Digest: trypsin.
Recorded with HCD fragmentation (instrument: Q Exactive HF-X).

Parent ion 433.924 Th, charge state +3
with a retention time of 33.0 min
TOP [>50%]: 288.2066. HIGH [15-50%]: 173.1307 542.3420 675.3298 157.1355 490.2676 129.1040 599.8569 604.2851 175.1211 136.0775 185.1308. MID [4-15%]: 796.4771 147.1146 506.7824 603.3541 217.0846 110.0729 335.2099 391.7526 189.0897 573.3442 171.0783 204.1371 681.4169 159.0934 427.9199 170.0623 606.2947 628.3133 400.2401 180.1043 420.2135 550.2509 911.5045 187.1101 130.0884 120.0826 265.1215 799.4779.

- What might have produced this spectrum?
  - TDKRPVLSDLR 0.99

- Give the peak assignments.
  175.1211 = y1 | 189.0897 = a2 | 217.0846 = b2 | 288.2066 = y2 | 400.2401 = y7 2+ | 427.9199 = p-H2O 3+ | 490.2676 = y4 | 506.7824 = b9 2+ | 542.3420 = y9 2+ | 599.8569 = y10 2+ | 603.3541 = y5 | 799.4779 = y7

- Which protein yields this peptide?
  Replicative DNA helicase (dnaB, A0AB35G0Z3, Leuconostoc gelidum), residues 388 to 398; the same sequence is also encoded elsewhere (other genes: 1).

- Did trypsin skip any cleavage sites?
  Yes: after K3 (1 in all).

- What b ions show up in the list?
  b2 and b9.